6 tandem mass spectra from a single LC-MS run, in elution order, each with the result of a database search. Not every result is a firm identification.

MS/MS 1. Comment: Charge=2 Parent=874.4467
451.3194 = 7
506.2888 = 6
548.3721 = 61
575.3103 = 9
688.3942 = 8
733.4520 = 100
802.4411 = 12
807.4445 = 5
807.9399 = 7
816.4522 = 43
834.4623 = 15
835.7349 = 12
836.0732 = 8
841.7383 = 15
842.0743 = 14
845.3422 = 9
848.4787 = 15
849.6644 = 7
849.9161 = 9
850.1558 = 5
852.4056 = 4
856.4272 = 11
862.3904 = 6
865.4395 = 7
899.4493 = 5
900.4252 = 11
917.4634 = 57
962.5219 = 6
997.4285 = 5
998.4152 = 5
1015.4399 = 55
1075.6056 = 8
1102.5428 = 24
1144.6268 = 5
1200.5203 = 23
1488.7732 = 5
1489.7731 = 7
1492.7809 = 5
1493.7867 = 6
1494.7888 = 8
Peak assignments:
y1 +K(+304.21): 451.3194
y2 +P: 548.3721
y4 +GQ: 733.4520
y5 +N(+0.98): 848.4787
y6 +N: 962.5219
y7 +L: 1075.6056
b2 +(+304.21)-SN: 506.2888
b6: 1015.4399
b8 +GQ: 1200.5203
y8-H3PO4: 1144.6268
b3-H3PO4: 575.3103
b4-H3PO4: 688.3942
b5-H3PO4: 802.4411
b6-H3PO4: 917.4634
b6-H2O: 997.4285
b6-NH3: 998.4152
b8-H3PO4: 1102.5428
prec-H2O(2+): 865.4395
Hits:
* (+304.21)-SNS(+79.97)LNN(+0.98)GQPK(+304.21) | 90%

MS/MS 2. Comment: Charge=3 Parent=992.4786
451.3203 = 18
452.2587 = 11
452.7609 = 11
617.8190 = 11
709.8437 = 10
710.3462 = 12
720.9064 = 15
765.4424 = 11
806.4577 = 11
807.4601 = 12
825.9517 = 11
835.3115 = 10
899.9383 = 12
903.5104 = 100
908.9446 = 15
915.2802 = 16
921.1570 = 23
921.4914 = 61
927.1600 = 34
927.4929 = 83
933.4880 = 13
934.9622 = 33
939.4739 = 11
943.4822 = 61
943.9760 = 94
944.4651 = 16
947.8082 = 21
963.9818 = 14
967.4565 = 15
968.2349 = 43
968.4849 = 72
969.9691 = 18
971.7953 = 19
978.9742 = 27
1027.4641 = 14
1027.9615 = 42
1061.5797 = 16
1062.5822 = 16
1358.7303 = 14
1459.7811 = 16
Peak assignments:
y1 +K(+304.21): 451.3203
y4 +PEE: 806.4577
y5 +P: 903.5104
y5(2+): 452.2587
y7 +AS: 1061.5797
b2(2+) +(+304.21)-K(+304.21)S(+79.97): 452.7609
b5(2+) +SQD: 617.8190
b7-H3PO4(2+): 709.8437
b13-H2O(2+): 1027.4641
b7-H3PO4(2+) isotope: 710.3462
y4 isotope: 807.4601
b13-H2O(2+) isotope: 1027.9615
y7 isotope: 1062.5822
Hits:
* (+304.21)-K(+304.21)S(+79.97)SQDS(+79.97)DTPAQASPPEEK(+304.21) via the M+1 peak | 50%
* (+304.21)-K(+304.21)SS(+79.97)QDS(+79.97)DTPAQASPPEEK(+304.21) via the M+1 peak | 15%
* (+304.21)-K(+304.21)S(+79.97)SQDSDT(+79.97)PAQASPPEEK(+304.21) via the M+1 peak | 10%
* (+304.21)-K(+304.21)S(+79.97)SQDS(+79.97)DTPAQ(+0.98)ASPPEEK(+304.21) | 5%
* another sequence or form | 20%

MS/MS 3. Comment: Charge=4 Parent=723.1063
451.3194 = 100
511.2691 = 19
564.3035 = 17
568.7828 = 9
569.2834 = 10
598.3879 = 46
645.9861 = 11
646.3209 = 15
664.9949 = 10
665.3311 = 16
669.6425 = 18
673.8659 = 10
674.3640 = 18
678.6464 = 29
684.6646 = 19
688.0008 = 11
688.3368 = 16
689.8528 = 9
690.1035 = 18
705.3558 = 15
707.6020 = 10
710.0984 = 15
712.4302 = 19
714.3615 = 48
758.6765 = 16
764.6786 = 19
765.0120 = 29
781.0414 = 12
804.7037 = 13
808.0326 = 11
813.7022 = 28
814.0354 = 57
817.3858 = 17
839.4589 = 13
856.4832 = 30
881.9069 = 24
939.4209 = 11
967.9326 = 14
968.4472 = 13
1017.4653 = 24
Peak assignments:
y1 +K(+304.21): 451.3194
y2 +F: 598.3879
y3 +N: 712.4302
y5 +GS: 856.4832
y8(2+) +N(+0.98)GV: 564.3035
b10(2+): 817.3858
b11(2+) +E: 881.9069
b12(2+) +N(+0.98): 939.4209
b13(2+) +G: 967.9326
b14(2+) +V: 1017.4653
b14(3+): 678.6464
b17(3+) +GSN: 764.6786
b18(3+) +F: 813.7022
y5-NH3: 839.4589
b17(3+) isotope: 765.0120
b18(3+) isotope: 814.0354
Hits:
* (+304.21)-RPS(+79.97)ERTLS(+79.97)LEEN(+0.98)GVGSNFK(+304.21) | 65%
* another sequence or form | 35%

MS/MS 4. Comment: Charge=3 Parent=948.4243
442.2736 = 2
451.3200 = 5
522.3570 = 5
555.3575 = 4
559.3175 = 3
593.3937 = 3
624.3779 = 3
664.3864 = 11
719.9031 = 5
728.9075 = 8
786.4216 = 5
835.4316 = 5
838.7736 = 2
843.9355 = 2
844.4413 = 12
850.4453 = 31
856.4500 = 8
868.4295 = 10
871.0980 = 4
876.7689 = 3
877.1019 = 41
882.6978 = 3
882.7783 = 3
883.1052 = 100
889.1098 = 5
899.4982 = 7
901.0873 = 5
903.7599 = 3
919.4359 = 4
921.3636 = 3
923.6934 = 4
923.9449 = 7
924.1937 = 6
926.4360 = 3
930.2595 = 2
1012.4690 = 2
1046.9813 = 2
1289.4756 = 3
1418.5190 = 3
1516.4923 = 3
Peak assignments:
y1 +K(+304.21): 451.3200
y2 +A: 522.3570
y3 +A: 593.3937
y8(2+): 559.3175
y10(2+) +PL: 664.3864
y11(2+) +E: 728.9075
y12(2+) +D: 786.4216
y13(2+) +D: 843.9355
b1 +(+304.21)-H: 442.2736
b2 +L: 555.3575
b9: 1516.4923
y11-H2O(2+): 719.9031
y16-H3PO4(2+): 1012.4690
b3-H3PO4: 624.3779
b8-H3PO4: 1289.4756
b9-H3PO4: 1418.5190
Hits:
* (+304.21)-HLS(+79.97)S(+79.97)TS(+79.97)DDEPLSSVNHAAK(+304.21) | 60%
* (+304.21)-HLS(+79.97)S(+79.97)T(+79.97)SDDEPLSSVNHAAK(+304.21) | 20%
* (+304.21)-HLS(+79.97)ST(+79.97)S(+79.97)DDEPLSSVNHAAK(+304.21) | 20%
Same sequence; the site is what is uncertain.

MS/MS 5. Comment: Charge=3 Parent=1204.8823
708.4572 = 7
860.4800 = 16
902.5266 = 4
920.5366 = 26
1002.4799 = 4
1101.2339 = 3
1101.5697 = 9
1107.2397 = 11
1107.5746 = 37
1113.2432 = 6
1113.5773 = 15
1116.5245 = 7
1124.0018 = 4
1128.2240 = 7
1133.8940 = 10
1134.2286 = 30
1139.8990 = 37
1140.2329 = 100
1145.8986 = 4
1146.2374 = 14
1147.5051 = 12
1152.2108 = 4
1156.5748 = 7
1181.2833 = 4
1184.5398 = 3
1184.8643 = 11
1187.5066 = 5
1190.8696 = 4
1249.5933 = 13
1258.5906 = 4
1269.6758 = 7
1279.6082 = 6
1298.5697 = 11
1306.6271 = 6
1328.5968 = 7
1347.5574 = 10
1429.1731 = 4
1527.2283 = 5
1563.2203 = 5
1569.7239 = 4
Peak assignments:
y4: 708.4572
y6 +PD: 920.5366
y9 +PHD: 1269.6758
b8: 1184.5398
y6-H2O: 902.5266
b6-H3PO4: 860.4800
Hits:
* (+304.21)-SSGLQT(+79.97)PEC(+57.02)LS(+79.97)REGS(+79.97)PIPHDPDLGSK(+304.21) | 30%
* (+304.21)-S(+79.97)SGLQTPEC(+57.02)LS(+79.97)REGS(+79.97)PIPHDPDLGSK(+304.21) | 15%
* (+304.21)-SS(+79.97)GLQTPEC(+57.02)LS(+79.97)REGS(+79.97)PIPHDPDLGSK(+304.21) | 10%
* another sequence or form | 45%
Same sequence; the site is what is uncertain.

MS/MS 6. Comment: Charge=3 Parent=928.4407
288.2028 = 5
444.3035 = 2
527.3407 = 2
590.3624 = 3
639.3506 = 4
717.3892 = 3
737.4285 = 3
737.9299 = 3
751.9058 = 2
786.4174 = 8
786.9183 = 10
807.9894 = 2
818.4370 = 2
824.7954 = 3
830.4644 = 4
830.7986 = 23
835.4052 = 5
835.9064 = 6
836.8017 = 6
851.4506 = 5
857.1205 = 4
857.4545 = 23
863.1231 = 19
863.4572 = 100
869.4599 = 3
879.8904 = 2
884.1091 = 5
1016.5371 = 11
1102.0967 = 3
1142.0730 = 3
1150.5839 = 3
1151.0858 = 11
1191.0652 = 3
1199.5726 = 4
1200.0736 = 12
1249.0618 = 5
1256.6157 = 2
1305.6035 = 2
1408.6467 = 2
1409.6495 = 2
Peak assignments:
y2 +IR: 288.2028
y7: 717.3892
y8 +T: 818.4370
y10 +PT: 1016.5371
y14: 1408.6467
b5(2+): 444.3035
b7-H3PO4(2+): 527.3407
b9-H3PO4(2+): 639.3506
b12-H3PO4(2+): 751.9058
b13-H3PO4(2+): 835.4052
b21-H3PO4(2+): 1199.5726
b13-H3PO4(2+) isotope: 835.9064
y14 isotope: 1409.6495
Hits:
* (+304.21)-TVIRLPS(+79.97)GS(+79.97)GPAS(+79.97)PTTGSAVDIR | 85%
* another sequence or form | 15%

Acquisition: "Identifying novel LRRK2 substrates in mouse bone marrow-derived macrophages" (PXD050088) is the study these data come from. Species of origin: Mus musculus. The study asks how the Parkinson's disease-linked LRRK2 G2019S variant, and a kinase-dead D1994A mutant, change LRRK2 substrate phosphorylation in mouse bone marrow-derived macrophages after lysosomal damage. Wild-type and mutant macrophages, untreated or treated with LLOMe, were compared by TMTpro 16-plex proteomics and phosphoproteomics with four replicates per condition. Sample details: material: bone marrow-derived macrophages. Enzyme used for proteolysis: trypsin. Precursors were fragmented using CID; instrument: Orbitrap Eclipse.